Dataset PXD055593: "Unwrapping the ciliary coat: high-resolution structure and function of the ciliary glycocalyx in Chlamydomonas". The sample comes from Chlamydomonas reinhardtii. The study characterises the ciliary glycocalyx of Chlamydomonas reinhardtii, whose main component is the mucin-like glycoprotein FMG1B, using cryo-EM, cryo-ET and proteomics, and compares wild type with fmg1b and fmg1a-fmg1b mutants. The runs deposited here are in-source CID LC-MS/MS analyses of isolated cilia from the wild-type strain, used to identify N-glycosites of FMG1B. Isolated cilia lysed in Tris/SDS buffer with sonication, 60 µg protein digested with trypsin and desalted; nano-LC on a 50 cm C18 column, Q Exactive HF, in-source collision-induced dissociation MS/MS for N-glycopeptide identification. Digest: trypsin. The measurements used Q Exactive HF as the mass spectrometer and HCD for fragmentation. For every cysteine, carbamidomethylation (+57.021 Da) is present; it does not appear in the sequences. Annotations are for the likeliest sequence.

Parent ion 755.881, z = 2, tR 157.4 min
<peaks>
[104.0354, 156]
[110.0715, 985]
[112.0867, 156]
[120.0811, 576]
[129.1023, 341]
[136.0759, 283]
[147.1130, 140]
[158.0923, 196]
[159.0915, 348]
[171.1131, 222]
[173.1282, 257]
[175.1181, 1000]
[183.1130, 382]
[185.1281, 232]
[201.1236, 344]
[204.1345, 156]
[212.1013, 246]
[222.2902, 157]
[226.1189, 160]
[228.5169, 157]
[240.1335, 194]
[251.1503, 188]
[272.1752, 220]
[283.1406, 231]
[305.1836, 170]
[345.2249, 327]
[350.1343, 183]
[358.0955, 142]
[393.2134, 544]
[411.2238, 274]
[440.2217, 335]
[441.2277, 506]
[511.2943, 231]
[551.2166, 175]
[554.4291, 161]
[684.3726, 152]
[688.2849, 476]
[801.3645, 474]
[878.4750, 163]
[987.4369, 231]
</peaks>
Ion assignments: 175.1181 is y1 +R | 551.2166 is y4 +ECS | 688.2849 is y5 +H | 801.3645 is y6 +L | 987.4369 is y7 +W | 411.2238 is b4 | 158.0923 is y1-17 | 393.2134 is b4-18 | 183.1130 is a2 | 173.1282 is LS-28 internal | 201.1236 is LS internal | 251.1503 is LH internal | 110.0715 is imm(H) | 112.0867 is imm(R-17) | 159.0915 is imm(W)
Call: [Gln->pyro-Glu]-QVLSLWLHECSR
Confidence: 99%
Lower-ranked matches: nothing close
Mods: cyclisation to pyroglutamate on the N-terminus
Chemical formula: C67H103N19O19S
Theoretical neutral mass: 1509.7398 Da
Measured neutral mass: 1509.747 Da